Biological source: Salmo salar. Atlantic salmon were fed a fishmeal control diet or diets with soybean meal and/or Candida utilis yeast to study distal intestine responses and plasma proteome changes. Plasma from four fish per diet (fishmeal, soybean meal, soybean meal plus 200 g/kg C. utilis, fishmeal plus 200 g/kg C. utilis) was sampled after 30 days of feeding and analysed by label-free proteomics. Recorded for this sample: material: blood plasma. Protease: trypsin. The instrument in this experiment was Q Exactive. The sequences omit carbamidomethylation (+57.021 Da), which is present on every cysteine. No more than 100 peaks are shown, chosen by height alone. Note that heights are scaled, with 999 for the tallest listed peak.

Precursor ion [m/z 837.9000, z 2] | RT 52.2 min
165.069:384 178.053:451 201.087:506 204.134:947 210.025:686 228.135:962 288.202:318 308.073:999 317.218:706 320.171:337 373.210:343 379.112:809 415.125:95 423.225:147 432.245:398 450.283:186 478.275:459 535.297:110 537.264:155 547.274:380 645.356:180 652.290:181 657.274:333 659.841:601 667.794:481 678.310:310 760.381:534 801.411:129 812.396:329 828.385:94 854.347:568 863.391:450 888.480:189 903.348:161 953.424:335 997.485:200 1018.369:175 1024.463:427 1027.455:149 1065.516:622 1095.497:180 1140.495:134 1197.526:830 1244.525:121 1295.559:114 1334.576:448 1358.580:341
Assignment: GAVLHGNYGQMDDLGK
Est. probability: 0.99
Competing matches: none found
Mods: none; Calculated monoisotopic mass: 1673.7832 Da; From protein: Transferrin receptor protein 1 (tfr1a, A0A1S3QWQ7); Species: Salmo salar; Order not shown by the fragments: G1-V3, N7-Y8, G9-Q10, G15-K16
Peaks accounted for: 204.134 -> y2, 228.135 -> b3, 317.218 -> y3, 432.245 -> y4, 450.283 -> a5, 478.275 -> b5, 535.297 -> b6, 547.274 -> y5, 667.794 -> y12++, 678.310 -> y6, 812.396 -> b8, 863.391 -> y8, 997.485 -> b10, 1140.495 -> y10, 1197.526 -> y11, 1334.576 -> y12, 1358.580 -> b13
Likely co-fragmented peptide: M[Oxidation]CAAEAAVSDDNFEK/2 at m/z 837.34, with 308.073 -> b2, 379.112 -> b3, 423.225 -> y3, 537.264 -> y4, 652.290 -> y5, 854.347 -> y7, 953.424 -> y8, 1024.463 -> y9, 1095.497 -> y10